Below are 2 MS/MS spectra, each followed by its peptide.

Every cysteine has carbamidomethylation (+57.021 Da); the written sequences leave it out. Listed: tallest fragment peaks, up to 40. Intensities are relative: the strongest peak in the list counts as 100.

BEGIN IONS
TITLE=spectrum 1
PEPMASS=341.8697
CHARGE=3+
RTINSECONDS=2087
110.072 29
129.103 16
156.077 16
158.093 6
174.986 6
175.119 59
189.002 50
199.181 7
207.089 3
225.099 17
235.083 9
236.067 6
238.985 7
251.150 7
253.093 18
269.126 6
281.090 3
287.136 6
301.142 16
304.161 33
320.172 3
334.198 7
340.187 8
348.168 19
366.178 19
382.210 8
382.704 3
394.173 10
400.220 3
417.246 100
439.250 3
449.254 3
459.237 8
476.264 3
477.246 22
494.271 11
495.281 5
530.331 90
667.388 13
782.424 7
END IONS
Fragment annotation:
y3: 417.246
y4: 530.331
y1: 175.119
y2: 304.161
imm(H): 110.072
b4-NH3: 477.246
internal LN(deam)H: 366.178
internal N(deam)H: 253.093
internal N(deam)H-CO: 225.099
y5: 667.388
b4: 494.271
b3-NH3: 340.187
internal HL: 251.150
y6: 782.424
y5++: 334.198
y2-NH3: 287.136
y1-NH3: 158.093
b4-H2O: 476.264
y6-H2O++: 382.704
y7-H2O++: 439.250
y3-NH3: 400.220
Hits:
1. KLN(deam)HLLER, probability 0.99
Explained intensity: 70% | Protein match: GPI-anchor transamidase component GPAA1 (GPAA1, O43292)

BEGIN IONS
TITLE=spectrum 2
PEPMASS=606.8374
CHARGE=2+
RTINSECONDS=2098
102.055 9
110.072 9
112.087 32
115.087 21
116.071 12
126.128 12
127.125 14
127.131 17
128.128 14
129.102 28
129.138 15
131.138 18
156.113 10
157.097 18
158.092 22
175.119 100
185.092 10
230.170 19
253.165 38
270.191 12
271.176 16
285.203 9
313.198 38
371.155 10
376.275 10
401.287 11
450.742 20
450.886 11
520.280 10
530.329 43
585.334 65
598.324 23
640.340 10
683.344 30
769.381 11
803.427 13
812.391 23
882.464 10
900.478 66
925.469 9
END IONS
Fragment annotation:
y1: 175.119
y8: 900.478
y4: 530.329
b2: 313.198
imm(R-NH3): 112.087
b6: 683.344
a1: 129.102
b7: 812.391
parent-NH3++: 598.324
y1-NH3: 158.092
y8++: 450.742
b1: 157.097
y2-NH3: 271.176
y7: 803.427
y2-H2O: 270.191
y3: 401.287
y9-NH3++: 520.280
y8-H2O: 882.464
internal PSAD: 371.155
internal PS: 185.092
imm(E): 102.055
b8: 925.469
a2: 285.203
Hits:
1. (carb)-LRPSADELLR, probability 0.99
Explained intensity: 65% | Protein match: Mitogen-activated protein kinase kinase kinase 2 (MAP3K2, Q9Y2U5)

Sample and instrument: Species sampled: Homo sapiens. The digest was prepared with trypsin. Ions fragmented via HCD.